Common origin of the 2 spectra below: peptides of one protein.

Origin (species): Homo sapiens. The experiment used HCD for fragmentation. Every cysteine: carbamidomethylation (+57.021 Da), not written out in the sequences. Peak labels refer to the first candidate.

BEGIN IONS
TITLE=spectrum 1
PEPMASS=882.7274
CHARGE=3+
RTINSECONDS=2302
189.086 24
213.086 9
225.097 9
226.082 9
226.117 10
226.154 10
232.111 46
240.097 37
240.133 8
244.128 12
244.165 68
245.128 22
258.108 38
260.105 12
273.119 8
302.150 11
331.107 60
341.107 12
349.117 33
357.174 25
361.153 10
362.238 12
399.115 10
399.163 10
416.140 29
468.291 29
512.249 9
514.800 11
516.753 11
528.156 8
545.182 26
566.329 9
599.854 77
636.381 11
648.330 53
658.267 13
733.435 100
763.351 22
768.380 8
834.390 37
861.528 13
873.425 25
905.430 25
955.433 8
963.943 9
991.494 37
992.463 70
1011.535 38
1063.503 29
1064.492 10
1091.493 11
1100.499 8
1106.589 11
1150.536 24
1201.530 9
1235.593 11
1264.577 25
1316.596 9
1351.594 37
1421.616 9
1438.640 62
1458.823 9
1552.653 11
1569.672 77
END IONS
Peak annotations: 362.238 y3 +SKK, 648.330 y6 +GND, 763.351 y7 +N[Deamidated], 834.390 y8 +A, 905.430 y9 +A, 992.463 y10 +S, 1063.503 y11 +A, 1150.536 y12 +S, 1264.577 y13 +N, 1351.594 y14 +S, 1438.640 y15 +S, 1569.672 y16 +M, 963.943 y19^2 +PFI, 189.086 b2 +ST, 349.117 b3 +C, 1421.616 y15-NH3, 1552.653 y16-NH3, 955.433 y19-NH3^2, 1091.493 y22-NH3^2, 331.107 b3-H2O, 232.111 internal CV-CO, 245.128 internal PF, 258.108 internal AAN[Deamidated], 260.105 internal CV, 273.119 internal TNG, 302.150 internal GPF, 361.153 internal TCV
Peptide: STCVTNGPFIMSSNSASAAN[Deamidated]GNDSKK
Assignment confidence: 99%

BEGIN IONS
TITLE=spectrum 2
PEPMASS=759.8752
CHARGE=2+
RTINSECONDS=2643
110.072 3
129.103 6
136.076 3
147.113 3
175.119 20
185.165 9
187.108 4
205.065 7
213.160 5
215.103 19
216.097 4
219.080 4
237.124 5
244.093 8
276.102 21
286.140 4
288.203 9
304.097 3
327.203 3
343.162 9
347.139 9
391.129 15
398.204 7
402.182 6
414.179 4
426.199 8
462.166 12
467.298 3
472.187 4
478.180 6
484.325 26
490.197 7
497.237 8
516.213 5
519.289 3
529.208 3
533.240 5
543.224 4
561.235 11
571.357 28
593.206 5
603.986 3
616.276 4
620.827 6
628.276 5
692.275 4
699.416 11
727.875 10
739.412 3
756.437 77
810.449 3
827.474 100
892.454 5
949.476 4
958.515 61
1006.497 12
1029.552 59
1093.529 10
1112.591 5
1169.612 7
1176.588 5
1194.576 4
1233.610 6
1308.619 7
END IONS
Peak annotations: 175.119 y1 +R, 288.203 y2 +L, 484.325 y4 +PV, 571.357 y5 +S, 699.416 y6 +Q, 756.437 y7 +G, 827.474 y8 +A, 958.515 y9 +M, 1029.552 y10 +A, 1176.588 y11 +M[Oxidation], 1233.610 y12 +G, 215.103 b2 +VD, 286.140 b3 +A, 343.162 b4 +G, 490.197 b5 +M[Oxidation], 561.235 b6 +A, 692.275 b7 +M, 467.298 y4-NH3, 739.412 y7-NH3, 810.449 y8-NH3, 1112.591 y11-CH4SO, 1169.612 y12-CH4SO, 426.199 b5-CH4SO, 472.187 b5-H2O, 497.237 b6-CH4SO, 543.224 b6-H2O, 628.276 b7-CH4SO, 187.108 a2, 533.240 a6, 727.875 prec-CH4SO^2, 185.165 internal VL-CO, 205.065 internal GM[Oxidation], 213.160 internal VL, 216.097 internal QS, 219.080 internal M[Oxidation]A, 244.093 internal DAG, 276.102 internal AGM[Oxidation], 347.139 internal AGM[Oxidation]A, 391.129 internal DAGM[Oxidation]
Peptide: VDAGM[Oxidation]AMAGQSPVLR
Assignment confidence: 99%

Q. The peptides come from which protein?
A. Polypyrimidine tract-binding protein 1 (PTBP1, P26599).

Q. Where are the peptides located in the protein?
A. STCVTNGPFIMSSNSASAANGNDSKK (21-46), VDAGMAMAGQSPVLR (171-185).

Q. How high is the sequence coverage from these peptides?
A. They cover 7% of the protein, 41 of its 557 residues.